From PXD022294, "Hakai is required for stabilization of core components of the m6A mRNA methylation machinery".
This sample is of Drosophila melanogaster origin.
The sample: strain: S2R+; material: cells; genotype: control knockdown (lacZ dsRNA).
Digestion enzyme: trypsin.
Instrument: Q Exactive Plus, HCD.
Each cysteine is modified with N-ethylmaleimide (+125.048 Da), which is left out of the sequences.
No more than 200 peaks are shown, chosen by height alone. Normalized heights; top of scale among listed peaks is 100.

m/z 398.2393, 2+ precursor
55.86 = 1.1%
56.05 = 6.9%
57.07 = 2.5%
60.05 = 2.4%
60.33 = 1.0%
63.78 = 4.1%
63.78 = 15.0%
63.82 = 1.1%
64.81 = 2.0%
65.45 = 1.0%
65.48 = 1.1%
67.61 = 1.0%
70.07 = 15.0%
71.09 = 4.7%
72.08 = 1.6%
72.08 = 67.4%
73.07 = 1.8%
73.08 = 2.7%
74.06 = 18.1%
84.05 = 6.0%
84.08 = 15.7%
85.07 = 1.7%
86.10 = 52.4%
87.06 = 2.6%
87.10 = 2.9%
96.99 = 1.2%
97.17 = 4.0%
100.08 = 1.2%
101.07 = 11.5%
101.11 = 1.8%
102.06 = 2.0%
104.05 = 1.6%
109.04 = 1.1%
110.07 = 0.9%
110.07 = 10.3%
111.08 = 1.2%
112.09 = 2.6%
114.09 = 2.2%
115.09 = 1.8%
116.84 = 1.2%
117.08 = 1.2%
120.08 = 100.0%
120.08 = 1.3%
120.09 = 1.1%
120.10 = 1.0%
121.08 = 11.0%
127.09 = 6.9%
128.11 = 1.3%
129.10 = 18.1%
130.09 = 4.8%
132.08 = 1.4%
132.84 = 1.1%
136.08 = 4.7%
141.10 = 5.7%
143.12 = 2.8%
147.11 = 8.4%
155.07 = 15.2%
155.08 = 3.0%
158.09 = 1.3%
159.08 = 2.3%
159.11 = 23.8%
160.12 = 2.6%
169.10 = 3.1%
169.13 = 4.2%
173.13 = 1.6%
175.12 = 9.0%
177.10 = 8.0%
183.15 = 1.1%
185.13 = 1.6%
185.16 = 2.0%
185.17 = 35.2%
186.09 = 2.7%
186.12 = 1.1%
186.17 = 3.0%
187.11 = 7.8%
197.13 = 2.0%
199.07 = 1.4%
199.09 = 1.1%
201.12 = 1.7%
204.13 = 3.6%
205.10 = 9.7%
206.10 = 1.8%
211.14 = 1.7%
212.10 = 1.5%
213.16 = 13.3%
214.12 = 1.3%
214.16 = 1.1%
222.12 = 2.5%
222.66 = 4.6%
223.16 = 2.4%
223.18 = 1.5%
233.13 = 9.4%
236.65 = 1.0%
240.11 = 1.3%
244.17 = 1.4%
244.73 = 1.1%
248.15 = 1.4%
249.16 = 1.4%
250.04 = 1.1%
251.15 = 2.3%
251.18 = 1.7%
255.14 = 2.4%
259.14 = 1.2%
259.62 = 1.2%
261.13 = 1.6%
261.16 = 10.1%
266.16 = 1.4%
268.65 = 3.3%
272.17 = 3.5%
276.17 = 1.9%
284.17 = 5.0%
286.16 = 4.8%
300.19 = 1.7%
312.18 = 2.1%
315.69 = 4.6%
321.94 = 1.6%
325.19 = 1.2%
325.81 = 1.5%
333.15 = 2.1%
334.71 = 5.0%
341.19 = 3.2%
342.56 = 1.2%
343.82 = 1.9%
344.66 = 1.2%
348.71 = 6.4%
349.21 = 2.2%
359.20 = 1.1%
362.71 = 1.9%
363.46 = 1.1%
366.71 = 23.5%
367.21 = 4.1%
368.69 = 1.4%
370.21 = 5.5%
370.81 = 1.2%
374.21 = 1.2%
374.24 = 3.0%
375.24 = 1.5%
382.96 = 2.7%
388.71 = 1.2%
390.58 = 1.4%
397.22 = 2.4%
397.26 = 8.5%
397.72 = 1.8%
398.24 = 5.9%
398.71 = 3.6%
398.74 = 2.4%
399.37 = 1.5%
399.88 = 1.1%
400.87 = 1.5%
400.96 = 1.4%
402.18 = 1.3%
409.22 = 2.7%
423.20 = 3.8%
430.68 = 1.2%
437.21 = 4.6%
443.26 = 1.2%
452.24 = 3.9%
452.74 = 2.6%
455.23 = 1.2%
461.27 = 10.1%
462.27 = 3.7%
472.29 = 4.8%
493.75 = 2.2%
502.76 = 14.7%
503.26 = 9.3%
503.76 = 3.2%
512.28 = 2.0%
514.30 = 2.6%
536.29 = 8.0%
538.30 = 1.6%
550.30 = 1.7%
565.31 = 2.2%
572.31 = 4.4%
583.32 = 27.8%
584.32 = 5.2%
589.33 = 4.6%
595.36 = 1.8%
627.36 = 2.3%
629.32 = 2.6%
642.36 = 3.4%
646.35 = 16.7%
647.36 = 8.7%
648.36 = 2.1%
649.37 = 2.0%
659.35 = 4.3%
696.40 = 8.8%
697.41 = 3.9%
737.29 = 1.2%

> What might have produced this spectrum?
VLADLHK
P(correct): 0.90
Competing matches: nothing close

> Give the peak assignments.
72.08 imm V
73.08 imm V M+1
84.08 imm K-NH3
86.10 imm L/I
87.10 imm L/I M+1
101.11 imm K
110.07 imm H
111.08 imm H M+1
129.10 y1-H2O
130.09 y1-NH3
147.11 y1
185.17 a2
186.17 a2 M+1
213.16 b2
214.16 b2 M+1
266.16 y2-H2O
284.17 y2
325.19 b6 2+
348.71 y6 2+
349.21 y6 2+ M+1
398.24 prec 2+
398.74 prec 2+ M+1
437.21 internal ADLH
512.28 y4
565.31 y5-H2O
583.32 y5
584.32 y5 M+1
696.40 y6
697.41 y6 M+1

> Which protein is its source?
Uncharacterized protein, isoform C (Dmel\CG12213, A8JQY2), residues 144 to 150 (shared; other genes: 2).

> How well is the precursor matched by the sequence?
The mass error is -1.2 ppm, as the calculated m/z is 398.2398.

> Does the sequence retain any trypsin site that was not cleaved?
Missed sites: 0.

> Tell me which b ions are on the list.
b2 and b6.